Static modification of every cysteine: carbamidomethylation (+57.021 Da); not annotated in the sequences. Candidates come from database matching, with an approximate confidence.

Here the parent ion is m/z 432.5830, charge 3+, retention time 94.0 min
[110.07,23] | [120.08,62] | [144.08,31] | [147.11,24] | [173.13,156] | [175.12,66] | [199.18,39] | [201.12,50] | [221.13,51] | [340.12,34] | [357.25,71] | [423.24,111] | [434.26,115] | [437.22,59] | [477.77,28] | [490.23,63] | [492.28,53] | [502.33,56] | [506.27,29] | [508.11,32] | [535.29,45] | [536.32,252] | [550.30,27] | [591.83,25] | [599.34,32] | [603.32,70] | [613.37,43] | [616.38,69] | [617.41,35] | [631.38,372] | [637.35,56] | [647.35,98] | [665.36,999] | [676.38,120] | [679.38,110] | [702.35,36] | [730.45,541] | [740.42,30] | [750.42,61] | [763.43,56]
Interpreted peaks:
ion	m/z
y1 +R	175.12
y4 +TIL	502.33
y5 +E	631.38
y6 +V	730.45
y7²⁺ +H	434.26
y8²⁺ +S	477.77
y9²⁺ +D	535.29
y10²⁺ +L	591.83
b6	665.36
y5-H2O	613.37
b6-H2O	647.35
a2	199.18
int. DSH	340.12
imm H	110.07
Best hit: LLDSHVETILR - 99%
Mods: none
Chemical formula: C57H98N16O18
Observed mass: 1294.727 Da
Order not fixed by the main ion series: T8-L10

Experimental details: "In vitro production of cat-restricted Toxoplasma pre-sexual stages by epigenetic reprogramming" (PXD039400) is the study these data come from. Species listed for the study: Homo sapiens and Toxoplasma gondii RH. Recorded for this sample: strain: RH AP2XII-1 mAID / AP2XI-2 mAID; material: infected human foreskin fibroblast cells; genotype: AP2XII-1 and AP2XI-2 conditional double knockdown (auxin-inducible degron); treatment: indole-3-acetic acid (AP2 depletion); time: 48 h; medium: DMEM with 10% fetal bovine serum. The proteins underwent trypsin digestion. Recorded on Q Exactive HF.